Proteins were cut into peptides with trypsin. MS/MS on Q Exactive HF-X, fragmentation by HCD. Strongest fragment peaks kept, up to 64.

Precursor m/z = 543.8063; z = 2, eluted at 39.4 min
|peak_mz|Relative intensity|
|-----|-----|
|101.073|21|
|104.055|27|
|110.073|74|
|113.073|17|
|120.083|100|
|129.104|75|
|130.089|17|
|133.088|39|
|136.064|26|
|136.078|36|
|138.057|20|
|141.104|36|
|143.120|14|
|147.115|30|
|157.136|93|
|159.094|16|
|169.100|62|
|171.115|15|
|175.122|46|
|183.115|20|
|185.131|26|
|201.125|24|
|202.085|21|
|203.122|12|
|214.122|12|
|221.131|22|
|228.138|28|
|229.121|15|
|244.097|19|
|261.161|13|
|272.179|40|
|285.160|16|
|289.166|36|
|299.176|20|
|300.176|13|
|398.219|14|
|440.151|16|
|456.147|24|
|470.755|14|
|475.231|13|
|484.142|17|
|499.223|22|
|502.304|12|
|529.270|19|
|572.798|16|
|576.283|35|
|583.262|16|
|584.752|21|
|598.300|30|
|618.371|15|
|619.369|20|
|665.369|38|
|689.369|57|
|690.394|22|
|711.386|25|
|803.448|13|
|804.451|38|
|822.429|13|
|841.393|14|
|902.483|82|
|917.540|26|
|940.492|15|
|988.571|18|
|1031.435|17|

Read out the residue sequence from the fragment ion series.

In neutral form, the 2+ precursor at m/z 543.8063 has a mass of 1085.598 Da.

y ladder from the C-terminus, baseline water + proton = 19.018:
y1 175.122: +156.104 = R
y2 289.166: +114.044 = N
y(n) 475.231: +186.065 = possibly W, or A + D, or E + G (order not shown)
y(n) 576.283: +101.052 = T
y(n) 689.369: +113.086 = L/I
y(n) 902.483: +213.114 = possibly G + R, or N + V (order not shown)
Step from the final y ion to the whole peptide (MH+): 184.12 = possibly A + L/I (order not shown)

Reading from the N-terminal end, the b series starts at a proton (1.007):
b2 185.131: +184.124 = possibly A + L/I (order not shown)
b(n) 299.176: +114.045 = perhaps N, or G + G

Given the precursor mass, the b ion at 299.176 and the y ion at 689.369 break bonds that are 99.07 apart: V

From these steps alone: [184.124 Da][114.045 Da]VLT[186.065 Da]NR. Any L could be I.

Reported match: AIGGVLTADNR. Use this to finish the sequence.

The gap of 184.124 is AI, calculated 184.121.
The gap of 114.045 is GG, calculated 114.043.
The gap of 186.065 is AD, calculated 186.064.
Its calculated mass is 1085.583 Da, and the precursor gives 1085.598.

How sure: 99%
Annotated peaks: 175.122 (y1) | 289.166 (y2) | 475.231 (y4) | 576.283 (y5) | 689.369 (y6) | 902.483 (y9) | 185.131 (b2) | 299.176 (b4) | 157.136 (a2) | 214.122 (internal GGV) | 228.138 (internal IGG)